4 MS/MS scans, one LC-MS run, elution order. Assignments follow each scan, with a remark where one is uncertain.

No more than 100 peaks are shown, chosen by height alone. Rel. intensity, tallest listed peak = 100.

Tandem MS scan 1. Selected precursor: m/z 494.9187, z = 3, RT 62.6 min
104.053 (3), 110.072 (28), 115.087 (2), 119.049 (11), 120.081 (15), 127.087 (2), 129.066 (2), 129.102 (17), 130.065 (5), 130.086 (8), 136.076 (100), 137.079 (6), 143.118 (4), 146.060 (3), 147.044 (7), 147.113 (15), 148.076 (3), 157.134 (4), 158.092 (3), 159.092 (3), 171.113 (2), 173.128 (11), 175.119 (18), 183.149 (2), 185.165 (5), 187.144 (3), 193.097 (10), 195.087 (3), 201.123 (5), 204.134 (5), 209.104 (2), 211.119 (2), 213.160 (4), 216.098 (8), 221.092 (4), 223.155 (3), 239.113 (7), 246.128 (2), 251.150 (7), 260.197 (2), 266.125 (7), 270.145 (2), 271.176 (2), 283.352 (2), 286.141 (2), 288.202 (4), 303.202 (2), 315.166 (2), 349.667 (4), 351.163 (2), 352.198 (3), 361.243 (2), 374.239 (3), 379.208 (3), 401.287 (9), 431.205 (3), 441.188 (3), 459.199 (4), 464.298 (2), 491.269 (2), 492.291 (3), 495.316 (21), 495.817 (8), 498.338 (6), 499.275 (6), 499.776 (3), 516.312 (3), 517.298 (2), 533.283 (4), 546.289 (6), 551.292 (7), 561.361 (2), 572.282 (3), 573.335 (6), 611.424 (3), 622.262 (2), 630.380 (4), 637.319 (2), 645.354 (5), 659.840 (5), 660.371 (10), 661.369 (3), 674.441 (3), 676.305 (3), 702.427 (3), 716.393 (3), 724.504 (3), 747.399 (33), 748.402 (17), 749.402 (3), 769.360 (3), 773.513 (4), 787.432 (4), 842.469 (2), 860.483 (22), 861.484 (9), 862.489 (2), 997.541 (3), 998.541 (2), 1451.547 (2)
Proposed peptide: unidentified

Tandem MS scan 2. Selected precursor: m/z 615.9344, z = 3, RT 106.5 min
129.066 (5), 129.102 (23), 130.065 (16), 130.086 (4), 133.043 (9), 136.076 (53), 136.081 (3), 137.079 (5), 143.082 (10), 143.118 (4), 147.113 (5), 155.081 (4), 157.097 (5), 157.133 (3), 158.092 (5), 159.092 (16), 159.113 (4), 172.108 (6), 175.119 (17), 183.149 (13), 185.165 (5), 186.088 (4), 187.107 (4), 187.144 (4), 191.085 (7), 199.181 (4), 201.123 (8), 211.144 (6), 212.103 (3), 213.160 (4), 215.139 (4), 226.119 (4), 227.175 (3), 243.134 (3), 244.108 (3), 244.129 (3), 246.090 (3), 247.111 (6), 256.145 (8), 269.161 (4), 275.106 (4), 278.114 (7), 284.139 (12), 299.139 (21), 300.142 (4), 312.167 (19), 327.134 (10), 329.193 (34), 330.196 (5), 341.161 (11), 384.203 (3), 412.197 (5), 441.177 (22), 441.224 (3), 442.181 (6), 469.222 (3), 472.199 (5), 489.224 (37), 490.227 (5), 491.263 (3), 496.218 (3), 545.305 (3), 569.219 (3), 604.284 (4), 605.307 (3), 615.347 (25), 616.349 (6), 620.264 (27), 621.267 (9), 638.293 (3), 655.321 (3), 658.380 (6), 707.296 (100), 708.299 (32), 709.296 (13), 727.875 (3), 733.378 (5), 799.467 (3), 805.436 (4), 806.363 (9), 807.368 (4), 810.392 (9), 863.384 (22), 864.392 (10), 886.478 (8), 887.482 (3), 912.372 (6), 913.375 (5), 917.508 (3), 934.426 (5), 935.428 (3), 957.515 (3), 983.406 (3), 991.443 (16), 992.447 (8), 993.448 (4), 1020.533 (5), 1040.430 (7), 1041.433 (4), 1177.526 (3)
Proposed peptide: unidentified

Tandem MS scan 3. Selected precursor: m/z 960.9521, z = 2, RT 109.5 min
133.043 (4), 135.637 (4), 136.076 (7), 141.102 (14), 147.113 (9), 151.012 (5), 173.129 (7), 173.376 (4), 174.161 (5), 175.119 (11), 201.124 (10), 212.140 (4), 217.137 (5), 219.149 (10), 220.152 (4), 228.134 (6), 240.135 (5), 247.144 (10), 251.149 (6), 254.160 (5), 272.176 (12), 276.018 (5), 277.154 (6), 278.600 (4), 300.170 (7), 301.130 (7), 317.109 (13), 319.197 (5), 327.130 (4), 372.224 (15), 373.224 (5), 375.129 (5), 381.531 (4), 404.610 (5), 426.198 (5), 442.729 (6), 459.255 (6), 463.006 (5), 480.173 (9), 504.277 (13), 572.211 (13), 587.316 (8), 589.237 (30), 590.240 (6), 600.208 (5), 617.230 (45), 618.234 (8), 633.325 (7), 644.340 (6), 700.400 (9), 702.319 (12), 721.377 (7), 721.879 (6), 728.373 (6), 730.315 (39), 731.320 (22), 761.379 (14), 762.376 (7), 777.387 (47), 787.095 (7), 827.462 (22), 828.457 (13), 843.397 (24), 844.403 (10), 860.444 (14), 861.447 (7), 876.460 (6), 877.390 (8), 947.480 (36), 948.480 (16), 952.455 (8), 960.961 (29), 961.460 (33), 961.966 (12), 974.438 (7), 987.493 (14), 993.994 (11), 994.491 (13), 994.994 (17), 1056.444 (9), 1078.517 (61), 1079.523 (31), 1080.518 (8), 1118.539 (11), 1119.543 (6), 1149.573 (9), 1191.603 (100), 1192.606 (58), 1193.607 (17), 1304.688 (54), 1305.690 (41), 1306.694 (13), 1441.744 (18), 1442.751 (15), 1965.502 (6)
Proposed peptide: unassigned
Seems to contain ions of: FVLSGANIMC[Carbamidomethyl]PGLTSPGAK/2 at m/z 960.49, with y1 (147.11); b2 (247.14); y4 (372.22); y5 (459.26); y9 (827.46); y10 (987.49); y11 (1118.54)

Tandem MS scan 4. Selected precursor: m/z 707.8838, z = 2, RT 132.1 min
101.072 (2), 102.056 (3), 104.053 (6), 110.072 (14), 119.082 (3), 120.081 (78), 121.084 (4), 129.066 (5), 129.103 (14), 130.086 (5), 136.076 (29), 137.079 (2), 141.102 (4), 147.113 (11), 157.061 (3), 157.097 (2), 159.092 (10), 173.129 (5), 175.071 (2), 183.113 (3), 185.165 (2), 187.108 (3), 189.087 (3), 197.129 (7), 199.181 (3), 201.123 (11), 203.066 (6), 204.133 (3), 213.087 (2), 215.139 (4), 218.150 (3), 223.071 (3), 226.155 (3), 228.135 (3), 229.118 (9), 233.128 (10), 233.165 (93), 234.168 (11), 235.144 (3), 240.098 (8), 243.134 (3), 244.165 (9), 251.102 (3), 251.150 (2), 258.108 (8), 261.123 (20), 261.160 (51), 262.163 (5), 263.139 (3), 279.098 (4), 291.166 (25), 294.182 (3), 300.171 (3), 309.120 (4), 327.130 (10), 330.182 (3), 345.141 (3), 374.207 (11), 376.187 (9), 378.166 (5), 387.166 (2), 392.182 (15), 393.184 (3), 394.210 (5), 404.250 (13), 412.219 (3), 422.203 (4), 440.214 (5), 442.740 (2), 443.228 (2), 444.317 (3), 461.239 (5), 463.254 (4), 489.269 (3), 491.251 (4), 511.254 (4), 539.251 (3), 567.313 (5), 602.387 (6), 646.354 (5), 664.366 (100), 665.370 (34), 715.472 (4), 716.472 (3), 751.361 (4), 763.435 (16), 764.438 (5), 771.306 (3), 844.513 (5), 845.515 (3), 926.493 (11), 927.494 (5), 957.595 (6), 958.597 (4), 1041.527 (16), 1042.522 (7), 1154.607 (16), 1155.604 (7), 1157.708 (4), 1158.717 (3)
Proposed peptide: no reliable match
Seems to contain ions of: EQSILELGTLLAK/2 at m/z 707.91, with y1 (147.11); y2 (218.15); b2 (258.11); b3 (345.14); y4 (444.32); y6 (602.39); y7 (715.47); y8 (844.51); y9 (957.60); y11 (1157.71)

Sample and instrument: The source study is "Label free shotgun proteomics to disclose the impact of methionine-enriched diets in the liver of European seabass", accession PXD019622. The sample under study is from Dicentrarchus labrax. Conditions of this sample: material: liver; time: 85 days of feeding. Proteolysis: trypsin. Instrument | Q Exactive.